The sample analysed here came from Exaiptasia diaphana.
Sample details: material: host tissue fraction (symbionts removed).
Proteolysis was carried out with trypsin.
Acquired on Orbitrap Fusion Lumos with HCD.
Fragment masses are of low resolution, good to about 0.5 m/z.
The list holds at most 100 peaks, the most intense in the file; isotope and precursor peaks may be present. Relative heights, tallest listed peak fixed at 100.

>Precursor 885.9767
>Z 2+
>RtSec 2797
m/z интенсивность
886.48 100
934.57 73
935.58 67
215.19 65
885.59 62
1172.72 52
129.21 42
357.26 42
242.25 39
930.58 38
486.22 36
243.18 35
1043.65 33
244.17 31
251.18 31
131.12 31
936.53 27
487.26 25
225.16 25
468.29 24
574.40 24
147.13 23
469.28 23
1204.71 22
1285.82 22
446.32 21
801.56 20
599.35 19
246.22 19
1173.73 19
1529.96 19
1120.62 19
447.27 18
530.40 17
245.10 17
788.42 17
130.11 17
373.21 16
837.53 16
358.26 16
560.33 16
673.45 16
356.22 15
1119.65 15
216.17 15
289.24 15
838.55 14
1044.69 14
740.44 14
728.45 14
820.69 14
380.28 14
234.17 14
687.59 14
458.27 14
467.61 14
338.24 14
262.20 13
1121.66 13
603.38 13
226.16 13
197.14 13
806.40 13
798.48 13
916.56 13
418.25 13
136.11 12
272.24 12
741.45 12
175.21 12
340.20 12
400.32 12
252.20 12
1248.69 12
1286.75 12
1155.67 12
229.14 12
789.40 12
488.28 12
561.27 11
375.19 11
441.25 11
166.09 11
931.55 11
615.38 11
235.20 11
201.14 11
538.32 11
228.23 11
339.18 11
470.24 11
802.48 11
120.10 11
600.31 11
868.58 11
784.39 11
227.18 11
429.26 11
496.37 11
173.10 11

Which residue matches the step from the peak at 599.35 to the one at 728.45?
The difference is 129.10, which corresponds to glutamate (E), residue mass 129.04.

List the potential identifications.
LQDEIEIENLKAEVK (very high, 99%)

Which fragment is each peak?
147.13 = y(1) | 246.22 = y(2) | 375.19 = y(3) | 446.32 = y(4) | 574.40 = y(5) | 687.59 = y(6) | 801.56 = y(7) | 930.58 = y(8) | 1043.65 = y(9) | 1172.72 = y(10) | 1285.82 = y(11) | 1529.96 = y(13) | 242.25 = b(2) | 357.26 = b(3) | 486.22 = b(4) | 599.35 = b(5) | 728.45 = b(6) | 129.21 = y(1)-H2O | 228.23 = y(2)-H2O | 429.26 = y(4)-NH3 | 1155.67 = y(10)-NH3 | 225.16 = b(2)-NH3 | 340.20 = b(3)-NH3 | 468.29 = b(4)-H2O | 458.27 = a(4) | 802.48 = y(7) iso1 | 931.55 = y(8) iso1 | 1044.69 = y(9) iso1 | 1173.73 = y(10) iso1 | 1286.75 = y(11) iso1